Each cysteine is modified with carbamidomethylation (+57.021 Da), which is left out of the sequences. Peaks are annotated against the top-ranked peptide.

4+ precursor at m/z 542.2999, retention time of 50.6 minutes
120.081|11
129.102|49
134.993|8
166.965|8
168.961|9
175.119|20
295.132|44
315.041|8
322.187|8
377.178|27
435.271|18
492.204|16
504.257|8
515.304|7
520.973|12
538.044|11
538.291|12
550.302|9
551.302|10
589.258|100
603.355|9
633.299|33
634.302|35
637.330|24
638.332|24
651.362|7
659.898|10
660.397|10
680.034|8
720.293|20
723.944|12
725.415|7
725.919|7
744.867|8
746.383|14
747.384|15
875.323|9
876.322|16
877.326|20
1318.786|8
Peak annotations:
- 175.119: y1
- 377.178: y3
- 492.204: y4
- 589.258: y5
- 295.132: y5++
- 720.293: y6
- 680.034: y17+++
- 603.355: b10++
- 1318.786: b11
- 659.898: b11++
- 723.944: b12++
- 538.044: precursor-NH3++++
- 120.081: imm(F)
- 538.291: precursor-NH3++++ iso1
- 660.397: b11++ iso1
Assignment: KSAEFLLRIFLKMPDSDR - 0.90
Mods: none
Elemental formula: C98H160N26O27S
Precursor error: +1.8 ppm
Explained intensity: 46%
Backbone bonds with an ion: 8 of 17
Neutral mass: 2165.170 Da
Order not fixed by the main ion series: S2-F10, S16-D17

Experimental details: In terms of species, the sample is from Homo sapiens. The digestion used trypsin. Frag. method: HCD.